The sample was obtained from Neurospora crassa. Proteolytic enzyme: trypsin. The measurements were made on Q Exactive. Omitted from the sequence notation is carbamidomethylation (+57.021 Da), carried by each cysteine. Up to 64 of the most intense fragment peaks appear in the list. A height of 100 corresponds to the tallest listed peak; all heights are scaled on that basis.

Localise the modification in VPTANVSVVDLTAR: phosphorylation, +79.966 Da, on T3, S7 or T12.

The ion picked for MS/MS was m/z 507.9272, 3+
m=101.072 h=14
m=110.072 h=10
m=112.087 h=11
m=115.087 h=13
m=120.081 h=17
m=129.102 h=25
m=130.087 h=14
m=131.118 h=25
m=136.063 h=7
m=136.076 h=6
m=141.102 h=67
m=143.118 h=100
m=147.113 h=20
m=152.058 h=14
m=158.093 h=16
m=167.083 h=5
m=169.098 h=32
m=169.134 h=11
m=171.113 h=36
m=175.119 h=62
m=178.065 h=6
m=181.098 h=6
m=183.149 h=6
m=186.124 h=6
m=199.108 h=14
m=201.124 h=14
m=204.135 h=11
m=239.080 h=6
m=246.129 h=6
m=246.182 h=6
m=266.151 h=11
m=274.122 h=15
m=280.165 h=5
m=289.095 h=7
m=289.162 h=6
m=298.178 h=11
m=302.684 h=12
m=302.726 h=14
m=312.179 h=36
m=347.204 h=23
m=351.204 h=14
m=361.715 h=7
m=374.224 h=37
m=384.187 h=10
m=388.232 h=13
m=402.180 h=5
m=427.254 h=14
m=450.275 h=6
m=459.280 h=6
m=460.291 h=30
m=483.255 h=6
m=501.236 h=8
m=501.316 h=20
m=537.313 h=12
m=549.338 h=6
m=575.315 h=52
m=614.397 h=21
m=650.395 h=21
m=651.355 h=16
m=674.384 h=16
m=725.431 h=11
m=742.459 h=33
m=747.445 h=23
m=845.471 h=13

Site = S7; peptide = VPTANVS(ph)VVDLTAR. Fits S7, not T3: b3 at 298.178 and b5 at 483.255. Agreement with y3 at 347.204, y4 at 460.291 and y5 at 575.315 is found for S7 but not for T12.

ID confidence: 0.99
Marked peaks:
y1 175.119
y3 347.204
y4 460.291
y5 575.315
y6 674.384
b3 298.178
b5 483.255
y1-NH3 158.093
b3-H2O 280.165
b4-H2O 351.204
a2 169.134
PTAN internal 384.187
VVDL internal 427.254
Imm-R-NH3 112.087